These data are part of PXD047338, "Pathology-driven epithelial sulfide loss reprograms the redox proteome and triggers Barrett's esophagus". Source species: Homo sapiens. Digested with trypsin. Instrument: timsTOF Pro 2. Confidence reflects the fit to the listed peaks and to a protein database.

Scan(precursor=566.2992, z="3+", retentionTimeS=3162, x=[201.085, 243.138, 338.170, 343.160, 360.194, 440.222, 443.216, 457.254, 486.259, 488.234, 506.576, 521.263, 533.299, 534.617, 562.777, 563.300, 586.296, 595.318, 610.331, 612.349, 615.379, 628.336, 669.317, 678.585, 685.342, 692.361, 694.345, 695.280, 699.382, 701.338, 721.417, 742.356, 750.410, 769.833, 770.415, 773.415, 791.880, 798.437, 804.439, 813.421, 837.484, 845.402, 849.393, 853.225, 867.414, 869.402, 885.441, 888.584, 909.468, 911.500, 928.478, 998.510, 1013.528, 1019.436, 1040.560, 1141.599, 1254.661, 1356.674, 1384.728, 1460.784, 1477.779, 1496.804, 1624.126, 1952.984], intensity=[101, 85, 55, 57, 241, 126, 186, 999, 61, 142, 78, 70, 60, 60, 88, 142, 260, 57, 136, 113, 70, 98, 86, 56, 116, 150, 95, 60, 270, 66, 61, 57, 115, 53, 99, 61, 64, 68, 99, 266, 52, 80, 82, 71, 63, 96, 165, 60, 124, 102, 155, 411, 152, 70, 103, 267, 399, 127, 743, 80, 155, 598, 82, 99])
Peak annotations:
360.194 → y3
457.254 → y4
586.296 → y5
699.382 → y6
770.415 → y7
885.441 → y8
1013.528 → y9
1141.599 → y10
1254.661 → y11
692.361 → y12^2
1496.804 → y13
813.421 → y14^2
201.085 → b2
443.216 → b4
998.510 → b9
440.222 → y4-NH3
804.439 → y14-H2O^2
909.468 → b8-H2O
Peptide: AELEIQKDALEPGQR
ID confidence: firm, 99%
Molecular formula: C72H121N21O26
Mass error: -2.0 ppm
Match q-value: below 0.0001
Source protein: Adenine phosphoribosyltransferase (APRT, P07741)
Organism: Homo sapiens
Precursor neutral mass: 1695.876 Da